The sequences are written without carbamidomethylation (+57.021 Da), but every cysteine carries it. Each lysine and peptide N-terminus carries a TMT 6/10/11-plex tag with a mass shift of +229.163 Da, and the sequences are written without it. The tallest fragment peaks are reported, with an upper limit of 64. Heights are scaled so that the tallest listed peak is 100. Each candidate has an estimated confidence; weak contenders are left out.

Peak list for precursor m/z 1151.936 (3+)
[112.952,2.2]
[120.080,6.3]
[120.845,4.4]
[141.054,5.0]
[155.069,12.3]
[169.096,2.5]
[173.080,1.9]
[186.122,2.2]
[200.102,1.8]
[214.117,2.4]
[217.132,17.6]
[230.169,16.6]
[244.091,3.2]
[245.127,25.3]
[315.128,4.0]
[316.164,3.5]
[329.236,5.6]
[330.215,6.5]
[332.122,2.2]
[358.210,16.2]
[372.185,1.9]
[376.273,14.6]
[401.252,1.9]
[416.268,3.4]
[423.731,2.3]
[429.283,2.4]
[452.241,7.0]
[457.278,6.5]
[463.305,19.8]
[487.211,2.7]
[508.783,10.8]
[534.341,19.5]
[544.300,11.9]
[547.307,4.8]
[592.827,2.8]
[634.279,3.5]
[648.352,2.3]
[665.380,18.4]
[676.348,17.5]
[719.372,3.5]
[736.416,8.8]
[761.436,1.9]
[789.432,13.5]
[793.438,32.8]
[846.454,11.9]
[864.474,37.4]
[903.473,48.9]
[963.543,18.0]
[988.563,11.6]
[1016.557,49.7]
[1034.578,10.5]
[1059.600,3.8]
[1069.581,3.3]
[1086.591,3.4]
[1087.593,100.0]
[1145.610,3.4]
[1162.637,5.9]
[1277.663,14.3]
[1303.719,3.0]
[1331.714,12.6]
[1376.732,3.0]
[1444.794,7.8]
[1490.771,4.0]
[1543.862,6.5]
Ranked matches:
* VSMELGGLAPFIVFDSANVDQAVAGAMASK, 0.99
Monoisotopic mass: 3452.8089 Da
Bond coverage: 25 of 29
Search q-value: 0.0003
Neutral mass: 3452.786 Da
Stretches of unproven order: P10-F11, F14-A17
Matched peaks:
  376.273 y1
  463.305 y2
  534.341 y3
  665.380 y4
  736.416 y5
  793.438 y6
  864.474 y7
  963.543 y8
  1034.578 y9
  1162.637 y10
  1277.663 y11
  1376.732 y12
  1490.771 y13
  329.236 b1
  416.268 b2
  547.307 b3
  676.348 b4
  789.432 b5
  846.454 b6
  903.473 b7
  1016.557 b8
  1087.593 b9
  1331.714 b11
  1444.794 b12
  1543.862 b13
  648.352 y4-NH3
  423.731 y7-H2O++
  508.783 y9-H2O++
  1145.610 y10-NH3
  1069.581 b9-H2O
  761.436 a5
  988.563 a8
  1059.600 a9
  1303.719 a11
  169.096 int AP
  186.122 int NV-CO
  200.102 int QA
  214.117 int NV
  217.132 int PF-CO
  244.091 int DQ
  245.127 int PF
  315.128 int DQA
  316.164 int APF
  358.210 int PFI
  372.185 int SANV
  457.278 int PFIV
  719.372 int PFIVFD
  120.080 imm(F)
  230.169 cleaved tag

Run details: The sample was digested using trypsin. Tandem mass spectra were obtained by HCD.